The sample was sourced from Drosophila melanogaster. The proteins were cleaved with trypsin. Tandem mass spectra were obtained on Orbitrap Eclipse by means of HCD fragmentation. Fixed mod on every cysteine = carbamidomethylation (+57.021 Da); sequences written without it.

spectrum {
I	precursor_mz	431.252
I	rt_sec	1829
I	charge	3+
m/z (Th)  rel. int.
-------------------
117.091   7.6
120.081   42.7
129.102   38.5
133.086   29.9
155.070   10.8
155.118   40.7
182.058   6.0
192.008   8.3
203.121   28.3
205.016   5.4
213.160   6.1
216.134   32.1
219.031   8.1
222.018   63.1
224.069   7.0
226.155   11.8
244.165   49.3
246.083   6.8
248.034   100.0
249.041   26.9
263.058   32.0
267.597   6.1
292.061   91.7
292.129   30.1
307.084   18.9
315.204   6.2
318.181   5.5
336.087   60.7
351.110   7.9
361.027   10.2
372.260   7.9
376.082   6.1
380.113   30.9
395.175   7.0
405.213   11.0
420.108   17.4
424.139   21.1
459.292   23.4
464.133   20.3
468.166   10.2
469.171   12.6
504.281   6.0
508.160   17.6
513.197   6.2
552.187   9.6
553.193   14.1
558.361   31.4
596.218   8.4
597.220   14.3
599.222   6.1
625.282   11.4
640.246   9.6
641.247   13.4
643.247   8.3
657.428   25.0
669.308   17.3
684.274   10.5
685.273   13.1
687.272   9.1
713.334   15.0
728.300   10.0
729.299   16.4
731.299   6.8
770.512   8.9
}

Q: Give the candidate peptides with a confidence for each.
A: VMSGFLVVSKPK
ID confidence: confident

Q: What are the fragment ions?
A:
- 120.081: imm(F)
- 129.102: y1-H2O
- 203.121: a2
- 226.155: y2-H2O
- 244.165: y2
- 372.260: y3
- 459.292: y4
- 558.361: y5
- 657.428: y6
- 770.512: y7